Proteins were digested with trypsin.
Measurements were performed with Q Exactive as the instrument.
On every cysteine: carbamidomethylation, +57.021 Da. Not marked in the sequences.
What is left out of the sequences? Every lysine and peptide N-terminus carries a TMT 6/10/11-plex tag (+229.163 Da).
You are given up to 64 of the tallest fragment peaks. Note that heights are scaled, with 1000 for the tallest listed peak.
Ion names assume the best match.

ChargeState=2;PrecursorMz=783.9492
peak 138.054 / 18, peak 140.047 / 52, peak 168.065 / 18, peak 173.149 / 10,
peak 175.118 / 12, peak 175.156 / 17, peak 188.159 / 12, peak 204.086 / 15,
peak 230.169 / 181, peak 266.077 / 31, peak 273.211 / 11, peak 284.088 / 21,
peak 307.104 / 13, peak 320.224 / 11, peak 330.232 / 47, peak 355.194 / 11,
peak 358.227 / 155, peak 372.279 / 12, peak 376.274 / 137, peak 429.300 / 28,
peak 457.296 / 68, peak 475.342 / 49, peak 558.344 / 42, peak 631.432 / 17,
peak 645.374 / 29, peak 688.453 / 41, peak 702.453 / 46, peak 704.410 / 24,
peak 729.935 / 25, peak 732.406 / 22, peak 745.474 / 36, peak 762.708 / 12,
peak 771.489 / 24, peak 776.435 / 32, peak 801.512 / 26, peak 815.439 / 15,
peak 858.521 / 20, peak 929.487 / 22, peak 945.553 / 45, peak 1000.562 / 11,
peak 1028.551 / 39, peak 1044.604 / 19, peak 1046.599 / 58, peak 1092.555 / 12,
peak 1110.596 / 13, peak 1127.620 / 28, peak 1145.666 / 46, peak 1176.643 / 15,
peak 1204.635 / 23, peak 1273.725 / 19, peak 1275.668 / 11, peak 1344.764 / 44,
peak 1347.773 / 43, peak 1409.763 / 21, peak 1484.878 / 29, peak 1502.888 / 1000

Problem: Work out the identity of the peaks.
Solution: 376.274 (y1); 475.342 (y2); 631.432 (y4); 688.453 (y5); 1110.596 (y9); 358.227 (b1); 457.296 (b2); 558.344 (b3); 645.374 (b4); 732.406 (b5); 1092.555 (b9); 771.489 (y6-CH4SO); 858.521 (y7-CH4SO); 945.553 (y8-CH4SO); 1046.599 (y9-CH4SO); 1145.666 (y10-CH4SO); 815.439 (b6-CH4SO); 929.487 (b8-CH4SO); 1028.551 (b9-CH4SO); 1127.620 (b10-CH4SO); 330.232 (a1); 429.300 (a2); 704.410 (a5); 230.169 (tag ion)

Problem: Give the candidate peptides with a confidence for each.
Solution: QVTSSM[Oxidation]GGVVK
Chance of being right: 99%
Lower-ranked matches: -

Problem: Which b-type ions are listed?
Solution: b1, b2, b3, b4, b5 and b9.

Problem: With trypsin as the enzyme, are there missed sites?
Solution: No site was missed.

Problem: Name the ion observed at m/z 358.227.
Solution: Ion b1 is the peak at m/z 358.227: the first residue (Q), charge 1+.